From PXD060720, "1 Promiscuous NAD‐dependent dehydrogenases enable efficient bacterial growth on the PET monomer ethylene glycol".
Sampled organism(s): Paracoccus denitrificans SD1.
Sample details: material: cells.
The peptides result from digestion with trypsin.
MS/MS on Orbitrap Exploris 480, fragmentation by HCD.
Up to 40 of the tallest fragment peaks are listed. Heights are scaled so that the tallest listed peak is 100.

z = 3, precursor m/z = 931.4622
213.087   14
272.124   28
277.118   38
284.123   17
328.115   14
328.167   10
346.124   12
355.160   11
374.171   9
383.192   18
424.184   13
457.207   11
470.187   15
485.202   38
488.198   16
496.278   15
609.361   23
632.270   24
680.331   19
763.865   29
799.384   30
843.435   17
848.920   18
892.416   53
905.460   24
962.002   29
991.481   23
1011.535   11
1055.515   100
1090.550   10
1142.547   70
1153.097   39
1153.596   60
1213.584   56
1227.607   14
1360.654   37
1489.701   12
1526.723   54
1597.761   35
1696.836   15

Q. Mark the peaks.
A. 680.33 -> y6, 892.42 -> y8, 991.48 -> y9, 1090.55 -> y10, 1227.61 -> y11, 1526.72 -> y14, 763.87 -> y14++, 1597.76 -> y15, 799.38 -> y15++, 1696.84 -> y16, 848.92 -> y16++, 905.46 -> y17++, 962.00 -> y18++, 1011.54 -> y19++, 1153.10 -> y22++, 272.12 -> b3, 488.20 -> b5, 355.16 -> b4-H2O, 470.19 -> b5-H2O, 213.09 -> internal DP, 284.12 -> internal PDA, 328.12 -> internal DPD, 346.12 -> internal ETD, 383.19 -> internal PDAV, 496.28 -> internal PDAVL, 609.36 -> internal PDAVLL, 1153.60 -> y22++ 13C

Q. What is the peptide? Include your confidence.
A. AAETDPDAVLLVAPSDHVVPDTEAFGR
How sure: 99%
Probably mixed in: EPFEFASPDYSALYAR (2+), giving 374.17 -> b3, 843.44 -> y7, 1055.52 -> y9, 1142.55 -> y10, 1213.58 -> y11, 1360.65 -> y12, 1489.70 -> y13